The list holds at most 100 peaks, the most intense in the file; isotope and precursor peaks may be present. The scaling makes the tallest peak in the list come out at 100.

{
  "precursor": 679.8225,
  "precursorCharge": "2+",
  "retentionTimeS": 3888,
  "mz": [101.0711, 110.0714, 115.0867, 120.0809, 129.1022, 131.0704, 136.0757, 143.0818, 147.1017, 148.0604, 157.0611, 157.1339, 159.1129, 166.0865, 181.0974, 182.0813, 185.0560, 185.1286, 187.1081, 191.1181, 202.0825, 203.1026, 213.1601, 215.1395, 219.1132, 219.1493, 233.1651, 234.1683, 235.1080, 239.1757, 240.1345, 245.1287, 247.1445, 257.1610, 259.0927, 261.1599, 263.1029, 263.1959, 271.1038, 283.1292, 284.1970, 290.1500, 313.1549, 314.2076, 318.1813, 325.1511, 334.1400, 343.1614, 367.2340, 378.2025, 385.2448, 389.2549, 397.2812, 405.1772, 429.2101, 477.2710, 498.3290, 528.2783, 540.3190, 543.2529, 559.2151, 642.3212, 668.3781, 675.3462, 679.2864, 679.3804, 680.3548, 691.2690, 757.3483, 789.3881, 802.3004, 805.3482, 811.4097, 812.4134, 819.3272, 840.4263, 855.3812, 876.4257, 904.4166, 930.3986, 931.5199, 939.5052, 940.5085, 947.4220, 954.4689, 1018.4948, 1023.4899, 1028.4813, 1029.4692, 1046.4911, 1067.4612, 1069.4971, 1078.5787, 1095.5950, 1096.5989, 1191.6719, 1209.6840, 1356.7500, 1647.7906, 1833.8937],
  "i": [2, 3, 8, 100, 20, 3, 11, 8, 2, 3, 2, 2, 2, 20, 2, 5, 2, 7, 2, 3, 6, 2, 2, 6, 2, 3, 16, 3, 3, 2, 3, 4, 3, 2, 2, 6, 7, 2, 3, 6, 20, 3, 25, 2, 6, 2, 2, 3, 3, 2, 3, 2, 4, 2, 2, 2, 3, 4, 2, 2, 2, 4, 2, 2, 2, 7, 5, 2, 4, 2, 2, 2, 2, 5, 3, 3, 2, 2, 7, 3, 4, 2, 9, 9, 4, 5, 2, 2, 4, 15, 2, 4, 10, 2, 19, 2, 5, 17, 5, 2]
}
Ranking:
- AAFDNGDQKVFF (99%)
Monoisotopic mass: 1357.6303 Da; Precursor mass error: +0.1 ppm; Backbone bonds with an ion: 9 of 11; From protein: LisH domain-containing protein ARMC9 (ARMC9, Q7Z3E5); Precursor neutral mass: 1357.630 Da
Ion assignments:
| m/z | ion |
|---|---|
| 101.0711 | imm(Q) |
| 115.0867 | a2 |
| 120.0809 | imm(F) |
| 143.0818 | b2 |
| 166.0865 | y1 |
| 191.1181 | AF-28 internal |
| 219.1132 | AF internal |
| 219.1493 | VF-28 internal |
| 235.1080 | FD-28 internal |
| 247.1445 | VF internal |
| 257.1610 | QK internal |
| 263.1029 | FD internal |
| 290.1500 | b3 |
| 313.1549 | y2 |
| 334.1400 | AFD internal |
| 405.1772 | b4 |
| 429.2101 | GDQK internal |
| 540.3190 | y4 |
| 559.2151 | b6-17 |
| 668.3781 | y5 |
| 691.2690 | b7 |
| 802.3004 | b8-17 |
| 819.3272 | b8 |
| 840.4263 | y7 |
| 930.3986 | b9-17 |
| 947.4220 | b9 |
| 954.4689 | y8 |
| 1018.4948 | a10 |
| 1028.4813 | b10-18 |
| 1029.4692 | b10-17 |
| 1046.4911 | b10 |
| 1069.4971 | y9 |
Probably mixed in: FIGVKFRNDLF, 2+, precursor 678.38. Ions: b2 261.1599, b3 318.1813, y6 811.4097, y7 939.5052, y9 1095.5950

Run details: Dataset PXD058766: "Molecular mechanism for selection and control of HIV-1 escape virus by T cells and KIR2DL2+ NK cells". The study covers Homo sapiens and Human immunodeficiency virus 1. The sample: strain: CD4.221-C*12:02; material: B lymphoblastoid cells; treatment: HIV-1 NL4-3 PolV472A infection; genotype: virus Pol V472A mutant; time: 3 days post infection; extract: HLA class I peptides (W6/32 immunoprecipitation); fraction: even fraction pool. No digest: the peptides were measured without adding a protease. Mass spectrometer used: Q Exactive HF.